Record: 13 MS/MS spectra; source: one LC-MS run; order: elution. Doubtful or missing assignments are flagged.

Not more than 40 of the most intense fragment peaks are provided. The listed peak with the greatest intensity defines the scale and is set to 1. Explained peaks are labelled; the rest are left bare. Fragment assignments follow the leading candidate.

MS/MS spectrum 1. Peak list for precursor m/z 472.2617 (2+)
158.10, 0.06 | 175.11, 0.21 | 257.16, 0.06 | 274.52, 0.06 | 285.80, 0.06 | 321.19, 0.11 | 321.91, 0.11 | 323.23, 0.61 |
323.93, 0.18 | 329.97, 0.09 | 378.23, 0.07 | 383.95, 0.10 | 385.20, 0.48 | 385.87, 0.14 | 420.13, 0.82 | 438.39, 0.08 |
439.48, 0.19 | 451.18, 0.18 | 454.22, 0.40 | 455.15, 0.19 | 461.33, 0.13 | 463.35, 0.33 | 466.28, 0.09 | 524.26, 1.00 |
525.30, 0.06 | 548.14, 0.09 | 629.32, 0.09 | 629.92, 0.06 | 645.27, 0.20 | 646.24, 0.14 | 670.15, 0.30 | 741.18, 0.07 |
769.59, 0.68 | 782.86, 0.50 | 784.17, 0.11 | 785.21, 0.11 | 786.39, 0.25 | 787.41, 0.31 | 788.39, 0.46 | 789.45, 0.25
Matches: no reliable match

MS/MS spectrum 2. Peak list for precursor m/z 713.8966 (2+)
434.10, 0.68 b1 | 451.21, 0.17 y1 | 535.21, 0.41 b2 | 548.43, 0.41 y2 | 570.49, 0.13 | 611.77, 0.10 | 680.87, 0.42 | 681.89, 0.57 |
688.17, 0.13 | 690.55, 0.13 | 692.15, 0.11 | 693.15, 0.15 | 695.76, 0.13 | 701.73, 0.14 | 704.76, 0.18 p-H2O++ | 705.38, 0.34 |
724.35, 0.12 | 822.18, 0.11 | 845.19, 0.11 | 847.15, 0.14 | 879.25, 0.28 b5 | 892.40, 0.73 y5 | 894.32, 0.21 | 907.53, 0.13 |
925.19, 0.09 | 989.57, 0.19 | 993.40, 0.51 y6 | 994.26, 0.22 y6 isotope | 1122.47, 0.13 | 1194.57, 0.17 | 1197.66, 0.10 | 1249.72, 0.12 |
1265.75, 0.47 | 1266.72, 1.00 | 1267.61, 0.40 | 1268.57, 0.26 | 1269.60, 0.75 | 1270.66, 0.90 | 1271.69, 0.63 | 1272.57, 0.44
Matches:
#1 [TMTpro]-ETPSC[Carbamidomethyl]PK[TMTpro] (prob. 60%)

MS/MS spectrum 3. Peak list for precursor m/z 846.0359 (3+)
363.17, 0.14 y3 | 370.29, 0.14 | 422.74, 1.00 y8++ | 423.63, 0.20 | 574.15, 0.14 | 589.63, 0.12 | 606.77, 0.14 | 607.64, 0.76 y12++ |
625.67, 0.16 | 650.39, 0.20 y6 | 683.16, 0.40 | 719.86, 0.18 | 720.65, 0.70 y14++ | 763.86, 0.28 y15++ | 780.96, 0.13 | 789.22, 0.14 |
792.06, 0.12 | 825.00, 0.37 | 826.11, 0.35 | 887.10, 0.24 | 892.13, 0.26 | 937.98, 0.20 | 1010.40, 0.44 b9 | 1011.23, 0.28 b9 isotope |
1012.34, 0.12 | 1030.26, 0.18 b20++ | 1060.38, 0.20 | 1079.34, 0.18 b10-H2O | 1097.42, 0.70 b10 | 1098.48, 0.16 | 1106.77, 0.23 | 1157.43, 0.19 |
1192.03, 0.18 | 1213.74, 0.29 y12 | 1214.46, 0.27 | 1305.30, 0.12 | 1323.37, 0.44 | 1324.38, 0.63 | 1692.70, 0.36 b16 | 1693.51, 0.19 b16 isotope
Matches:
#1 [Acetyl]-MEHSPEEGASPEPSGQPPATDSTR (prob. 90%)
Molecular formula: C103H158N30O43S; Calculated mass: 2535.0820 Da; Error: +1.5 ppm; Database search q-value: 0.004; Source protein: Extended synaptotagmin-1 (Esyt1, Q3U7R1)

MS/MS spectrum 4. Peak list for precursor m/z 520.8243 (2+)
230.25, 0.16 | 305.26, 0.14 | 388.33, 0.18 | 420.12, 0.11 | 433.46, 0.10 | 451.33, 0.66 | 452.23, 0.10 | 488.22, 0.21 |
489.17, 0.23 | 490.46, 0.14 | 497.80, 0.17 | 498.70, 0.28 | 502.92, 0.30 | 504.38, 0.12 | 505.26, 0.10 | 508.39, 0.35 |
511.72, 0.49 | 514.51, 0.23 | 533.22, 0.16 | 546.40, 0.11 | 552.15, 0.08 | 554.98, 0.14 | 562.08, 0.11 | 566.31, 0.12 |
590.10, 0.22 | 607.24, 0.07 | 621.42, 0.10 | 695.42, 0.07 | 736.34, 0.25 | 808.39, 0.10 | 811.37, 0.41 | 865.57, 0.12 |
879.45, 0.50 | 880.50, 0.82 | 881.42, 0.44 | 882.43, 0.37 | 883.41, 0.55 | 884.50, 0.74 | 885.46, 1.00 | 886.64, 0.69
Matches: no peptide assigned

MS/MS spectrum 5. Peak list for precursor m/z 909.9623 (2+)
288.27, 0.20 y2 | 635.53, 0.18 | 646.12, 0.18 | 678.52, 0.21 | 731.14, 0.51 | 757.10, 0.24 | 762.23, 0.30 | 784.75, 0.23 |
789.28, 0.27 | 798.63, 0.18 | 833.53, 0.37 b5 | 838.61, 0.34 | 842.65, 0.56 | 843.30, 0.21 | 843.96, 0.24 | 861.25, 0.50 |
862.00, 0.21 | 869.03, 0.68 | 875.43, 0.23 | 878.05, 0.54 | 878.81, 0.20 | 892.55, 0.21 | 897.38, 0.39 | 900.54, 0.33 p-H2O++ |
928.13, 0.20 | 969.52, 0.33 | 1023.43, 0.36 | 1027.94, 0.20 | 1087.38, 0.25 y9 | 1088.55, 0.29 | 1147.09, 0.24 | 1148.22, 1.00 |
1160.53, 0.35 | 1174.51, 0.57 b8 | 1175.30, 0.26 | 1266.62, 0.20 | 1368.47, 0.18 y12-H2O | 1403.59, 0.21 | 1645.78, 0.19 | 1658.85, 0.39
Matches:
#1 [TMTpro]-QGIETPEDQNDLR (prob. 45%)

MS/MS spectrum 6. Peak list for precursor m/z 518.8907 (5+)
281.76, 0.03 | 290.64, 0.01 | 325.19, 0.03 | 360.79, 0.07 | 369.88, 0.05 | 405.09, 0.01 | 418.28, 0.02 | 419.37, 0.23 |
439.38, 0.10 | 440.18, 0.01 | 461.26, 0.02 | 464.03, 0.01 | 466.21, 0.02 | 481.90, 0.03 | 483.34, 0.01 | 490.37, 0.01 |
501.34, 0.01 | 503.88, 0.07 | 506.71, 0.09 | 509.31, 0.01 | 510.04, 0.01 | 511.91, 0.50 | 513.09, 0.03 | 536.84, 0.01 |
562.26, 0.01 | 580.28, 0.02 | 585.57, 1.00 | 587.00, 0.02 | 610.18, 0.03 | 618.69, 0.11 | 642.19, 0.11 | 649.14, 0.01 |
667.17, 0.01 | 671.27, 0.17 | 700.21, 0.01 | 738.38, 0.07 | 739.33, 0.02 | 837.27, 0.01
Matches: unknown

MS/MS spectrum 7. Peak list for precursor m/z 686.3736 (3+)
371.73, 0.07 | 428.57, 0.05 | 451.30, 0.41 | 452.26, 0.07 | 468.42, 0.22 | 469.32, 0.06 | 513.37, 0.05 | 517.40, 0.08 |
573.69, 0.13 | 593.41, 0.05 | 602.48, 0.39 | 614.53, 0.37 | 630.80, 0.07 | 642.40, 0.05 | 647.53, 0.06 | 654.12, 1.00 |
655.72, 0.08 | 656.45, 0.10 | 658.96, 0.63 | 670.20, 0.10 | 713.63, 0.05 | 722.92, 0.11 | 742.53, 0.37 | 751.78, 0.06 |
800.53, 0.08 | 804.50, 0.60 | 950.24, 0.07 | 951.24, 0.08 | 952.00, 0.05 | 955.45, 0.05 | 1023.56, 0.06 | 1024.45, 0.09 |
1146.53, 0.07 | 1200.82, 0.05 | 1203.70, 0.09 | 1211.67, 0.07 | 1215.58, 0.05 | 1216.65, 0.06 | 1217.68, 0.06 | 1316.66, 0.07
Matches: no reliable match

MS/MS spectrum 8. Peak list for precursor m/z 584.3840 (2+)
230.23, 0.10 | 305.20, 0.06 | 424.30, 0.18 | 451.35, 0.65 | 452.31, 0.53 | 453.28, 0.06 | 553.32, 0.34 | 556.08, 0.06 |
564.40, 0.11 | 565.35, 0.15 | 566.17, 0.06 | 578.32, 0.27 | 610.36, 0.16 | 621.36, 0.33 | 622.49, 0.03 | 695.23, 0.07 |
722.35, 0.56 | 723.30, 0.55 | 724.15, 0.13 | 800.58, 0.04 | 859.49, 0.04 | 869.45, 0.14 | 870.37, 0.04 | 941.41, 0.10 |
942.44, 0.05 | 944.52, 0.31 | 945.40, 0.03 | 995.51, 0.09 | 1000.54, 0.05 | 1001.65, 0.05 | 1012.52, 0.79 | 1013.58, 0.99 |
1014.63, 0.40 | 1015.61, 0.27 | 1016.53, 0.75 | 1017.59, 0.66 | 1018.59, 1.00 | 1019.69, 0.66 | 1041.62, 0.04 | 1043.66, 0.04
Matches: no confident match

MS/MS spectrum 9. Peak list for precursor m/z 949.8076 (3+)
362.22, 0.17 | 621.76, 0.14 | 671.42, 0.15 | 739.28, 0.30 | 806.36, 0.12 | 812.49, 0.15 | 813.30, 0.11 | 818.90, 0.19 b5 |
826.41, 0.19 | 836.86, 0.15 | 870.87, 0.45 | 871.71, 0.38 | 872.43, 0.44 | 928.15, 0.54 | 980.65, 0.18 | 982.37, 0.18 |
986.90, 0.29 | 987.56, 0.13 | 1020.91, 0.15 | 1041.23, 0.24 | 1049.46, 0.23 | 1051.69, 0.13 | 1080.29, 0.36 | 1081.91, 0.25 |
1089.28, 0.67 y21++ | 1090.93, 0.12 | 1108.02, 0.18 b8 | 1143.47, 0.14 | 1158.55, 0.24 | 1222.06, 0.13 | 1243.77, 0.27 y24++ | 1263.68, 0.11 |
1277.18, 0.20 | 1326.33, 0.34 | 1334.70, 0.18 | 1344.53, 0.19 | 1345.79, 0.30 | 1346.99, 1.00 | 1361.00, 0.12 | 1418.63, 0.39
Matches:
#1 [TMTpro]-GPPDFSSDEEREPTPVLGSGASVGR (prob. 80%)

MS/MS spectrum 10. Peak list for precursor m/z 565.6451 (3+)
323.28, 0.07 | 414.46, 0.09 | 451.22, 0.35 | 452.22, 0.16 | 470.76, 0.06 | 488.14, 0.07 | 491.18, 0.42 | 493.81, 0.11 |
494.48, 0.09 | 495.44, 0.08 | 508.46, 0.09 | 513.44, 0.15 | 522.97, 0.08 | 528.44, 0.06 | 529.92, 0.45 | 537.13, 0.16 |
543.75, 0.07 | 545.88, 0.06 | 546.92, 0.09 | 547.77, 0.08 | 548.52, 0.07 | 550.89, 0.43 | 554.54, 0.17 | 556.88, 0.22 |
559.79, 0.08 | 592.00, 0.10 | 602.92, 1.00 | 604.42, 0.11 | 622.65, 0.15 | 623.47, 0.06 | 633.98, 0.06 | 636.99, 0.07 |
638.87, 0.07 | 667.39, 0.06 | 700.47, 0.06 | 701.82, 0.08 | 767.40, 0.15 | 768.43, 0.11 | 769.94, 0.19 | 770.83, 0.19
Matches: unknown

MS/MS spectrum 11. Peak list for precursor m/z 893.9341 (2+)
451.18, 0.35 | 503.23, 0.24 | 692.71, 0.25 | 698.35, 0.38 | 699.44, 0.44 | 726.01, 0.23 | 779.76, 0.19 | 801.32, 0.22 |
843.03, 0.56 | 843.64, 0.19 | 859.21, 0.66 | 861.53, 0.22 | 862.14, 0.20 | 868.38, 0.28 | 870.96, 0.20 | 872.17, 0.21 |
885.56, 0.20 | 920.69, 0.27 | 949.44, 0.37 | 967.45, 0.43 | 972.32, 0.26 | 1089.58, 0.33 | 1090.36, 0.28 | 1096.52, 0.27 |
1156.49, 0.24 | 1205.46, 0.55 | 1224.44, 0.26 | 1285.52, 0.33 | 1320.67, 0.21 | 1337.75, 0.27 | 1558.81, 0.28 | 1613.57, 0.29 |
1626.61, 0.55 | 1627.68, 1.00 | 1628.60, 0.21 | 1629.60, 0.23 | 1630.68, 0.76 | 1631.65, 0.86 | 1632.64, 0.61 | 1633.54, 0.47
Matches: unknown

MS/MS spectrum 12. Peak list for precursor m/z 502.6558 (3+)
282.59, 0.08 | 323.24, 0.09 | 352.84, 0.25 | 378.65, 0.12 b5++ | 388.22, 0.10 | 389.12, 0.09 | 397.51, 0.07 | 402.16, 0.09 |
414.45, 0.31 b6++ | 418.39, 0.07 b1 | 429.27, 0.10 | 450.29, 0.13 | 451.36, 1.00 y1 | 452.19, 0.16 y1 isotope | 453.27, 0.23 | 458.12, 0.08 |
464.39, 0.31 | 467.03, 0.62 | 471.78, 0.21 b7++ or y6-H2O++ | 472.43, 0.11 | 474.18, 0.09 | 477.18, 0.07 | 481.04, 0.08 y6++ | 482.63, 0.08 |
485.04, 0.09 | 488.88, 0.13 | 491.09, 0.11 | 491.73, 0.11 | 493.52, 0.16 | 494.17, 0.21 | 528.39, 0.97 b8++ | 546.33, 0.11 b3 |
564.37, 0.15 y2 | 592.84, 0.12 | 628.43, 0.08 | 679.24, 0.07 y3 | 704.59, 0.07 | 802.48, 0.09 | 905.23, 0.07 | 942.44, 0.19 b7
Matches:
#1 [TMTpro]-LGAPLADIK[TMTpro] (prob. 75%)

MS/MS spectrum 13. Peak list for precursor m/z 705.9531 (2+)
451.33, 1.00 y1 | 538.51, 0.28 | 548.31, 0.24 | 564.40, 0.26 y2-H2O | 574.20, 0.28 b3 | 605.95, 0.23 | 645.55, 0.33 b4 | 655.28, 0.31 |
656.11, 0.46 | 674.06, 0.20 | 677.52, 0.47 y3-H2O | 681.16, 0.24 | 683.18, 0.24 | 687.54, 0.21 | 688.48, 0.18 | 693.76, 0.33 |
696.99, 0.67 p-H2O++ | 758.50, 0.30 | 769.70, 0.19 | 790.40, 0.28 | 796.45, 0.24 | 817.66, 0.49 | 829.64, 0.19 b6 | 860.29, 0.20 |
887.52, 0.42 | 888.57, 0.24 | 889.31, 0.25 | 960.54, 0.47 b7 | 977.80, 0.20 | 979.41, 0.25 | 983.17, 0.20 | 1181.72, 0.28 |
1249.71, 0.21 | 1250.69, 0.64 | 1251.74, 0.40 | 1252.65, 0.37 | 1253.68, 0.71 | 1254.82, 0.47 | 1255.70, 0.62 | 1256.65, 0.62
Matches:
#1 [TMTpro]-AVVAALMK[TMTpro] (prob. 30%)

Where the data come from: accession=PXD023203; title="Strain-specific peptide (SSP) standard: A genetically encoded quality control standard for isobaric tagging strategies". Species of origin: Mus musculus. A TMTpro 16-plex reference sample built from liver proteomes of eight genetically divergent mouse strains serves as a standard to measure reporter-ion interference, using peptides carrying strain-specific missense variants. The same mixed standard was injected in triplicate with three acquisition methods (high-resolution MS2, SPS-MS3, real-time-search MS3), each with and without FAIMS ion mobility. Digestion of the proteins employed trypsin. These are CID spectra acquired on Orbitrap Eclipse. The fragment scans are low resolution (about ±0.5 m/z).